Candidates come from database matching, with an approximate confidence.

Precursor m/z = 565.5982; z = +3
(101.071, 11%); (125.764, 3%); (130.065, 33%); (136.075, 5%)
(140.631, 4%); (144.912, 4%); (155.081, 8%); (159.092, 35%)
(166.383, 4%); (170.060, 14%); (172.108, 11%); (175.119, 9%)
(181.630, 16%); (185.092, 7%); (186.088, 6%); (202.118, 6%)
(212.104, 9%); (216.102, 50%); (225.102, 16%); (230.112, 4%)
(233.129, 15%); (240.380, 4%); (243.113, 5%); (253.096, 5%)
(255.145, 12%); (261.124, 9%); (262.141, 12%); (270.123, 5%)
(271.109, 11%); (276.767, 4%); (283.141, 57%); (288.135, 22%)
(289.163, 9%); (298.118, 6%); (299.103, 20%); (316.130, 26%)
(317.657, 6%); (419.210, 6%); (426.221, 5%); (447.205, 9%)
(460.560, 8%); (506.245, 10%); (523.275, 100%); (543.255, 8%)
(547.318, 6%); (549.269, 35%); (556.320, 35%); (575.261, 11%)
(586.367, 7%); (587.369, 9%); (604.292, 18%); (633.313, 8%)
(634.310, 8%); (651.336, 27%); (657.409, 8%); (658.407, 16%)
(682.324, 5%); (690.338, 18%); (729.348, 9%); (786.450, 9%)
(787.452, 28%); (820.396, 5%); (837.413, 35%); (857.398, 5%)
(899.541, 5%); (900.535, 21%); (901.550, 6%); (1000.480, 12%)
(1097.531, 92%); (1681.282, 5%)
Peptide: WEPGQPYWQPHNR
Estimated probability: 99%
Also possible: none
Modifications: none
Precursor mass error: -1.3 ppm
Matched intensity: 58%
Bonds covered: 9 of 12
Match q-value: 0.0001
Peptide ends: one end was not made by the enzyme
Order not shown by the fragments: W1-E2, P3-Q5
Fragment assignments:
m/z 101.07: immonium Q
m/z 136.08: immonium Y
m/z 155.08: PG internal
m/z 159.09: immonium W
m/z 175.12: y1+
m/z 186.09: GQ internal
m/z 233.13: PY-CO internal
m/z 261.12: PY internal
m/z 262.14: y4++
m/z 283.14: PGQ internal
m/z 288.14: a2+
m/z 289.16: y2+
m/z 298.12: b2-H2O+
m/z 316.13: b2+
m/z 317.66: y5-NH3++
m/z 419.21: y6++
m/z 426.22: y3+
m/z 447.21: PYW internal
m/z 460.56: y11+++
m/z 506.25: y4-NH3+
m/z 523.28: y4+
m/z 543.26: PGQPY internal
m/z 549.27: y8++
m/z 575.26: QPYW internal
m/z 634.31: y5-NH3+
m/z 651.34: y5+
m/z 690.34: y11++
m/z 837.41: y6+
m/z 1000.48: y7+
m/z 1097.53: y8+

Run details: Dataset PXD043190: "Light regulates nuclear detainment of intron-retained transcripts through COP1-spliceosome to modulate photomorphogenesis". Source species: Arabidopsis thaliana. Experimental condition: genotype: DCS1 overexpression (YFP tag); treatment: immunoprecipitation bait DCS1 (YFP tag). The peptides result from digestion with trypsin. MS/MS on Orbitrap Fusion, fragmentation by HCD.